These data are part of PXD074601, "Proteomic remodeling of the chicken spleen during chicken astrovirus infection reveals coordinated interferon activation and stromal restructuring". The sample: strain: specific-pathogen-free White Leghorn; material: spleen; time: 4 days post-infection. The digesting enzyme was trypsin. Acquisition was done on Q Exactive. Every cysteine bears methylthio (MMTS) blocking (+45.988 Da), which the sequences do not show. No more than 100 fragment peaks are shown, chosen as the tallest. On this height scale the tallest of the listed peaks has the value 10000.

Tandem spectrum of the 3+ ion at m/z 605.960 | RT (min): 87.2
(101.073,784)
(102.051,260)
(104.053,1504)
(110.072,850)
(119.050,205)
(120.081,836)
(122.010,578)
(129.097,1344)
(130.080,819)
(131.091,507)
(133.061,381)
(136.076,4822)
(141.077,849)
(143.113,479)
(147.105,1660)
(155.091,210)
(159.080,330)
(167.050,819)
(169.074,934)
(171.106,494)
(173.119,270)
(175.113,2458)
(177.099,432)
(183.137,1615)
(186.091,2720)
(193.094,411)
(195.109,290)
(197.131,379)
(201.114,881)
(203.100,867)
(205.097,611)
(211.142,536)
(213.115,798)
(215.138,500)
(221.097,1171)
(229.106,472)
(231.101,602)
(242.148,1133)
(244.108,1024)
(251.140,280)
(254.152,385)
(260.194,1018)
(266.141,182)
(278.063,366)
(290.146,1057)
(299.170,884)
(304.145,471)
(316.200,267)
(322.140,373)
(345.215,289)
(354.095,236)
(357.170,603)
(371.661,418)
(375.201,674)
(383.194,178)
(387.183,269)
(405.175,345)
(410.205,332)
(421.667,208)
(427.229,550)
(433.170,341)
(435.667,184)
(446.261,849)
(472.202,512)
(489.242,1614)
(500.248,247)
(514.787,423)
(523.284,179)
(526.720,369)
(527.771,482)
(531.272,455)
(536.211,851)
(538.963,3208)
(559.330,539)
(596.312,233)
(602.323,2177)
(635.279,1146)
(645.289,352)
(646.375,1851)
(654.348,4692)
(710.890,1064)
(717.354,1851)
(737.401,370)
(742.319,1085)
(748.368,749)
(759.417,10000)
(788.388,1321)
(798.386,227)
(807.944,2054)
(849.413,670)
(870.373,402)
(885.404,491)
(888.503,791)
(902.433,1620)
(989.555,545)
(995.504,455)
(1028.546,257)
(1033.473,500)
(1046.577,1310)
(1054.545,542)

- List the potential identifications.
  ANLQIDQMNADLNAER (very high)

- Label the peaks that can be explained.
    104.05 imm(M)
  299.17 b3+
  375.20 y3+
  410.21 b4-NH3+
  427.23 b4+
  489.24 y4+
  523.28 b5-NH3+
  602.32 y5+
  717.35 y6+
  788.39 y7+
  885.40 y8-NH3+
  902.43 y8+
  1033.47 y9+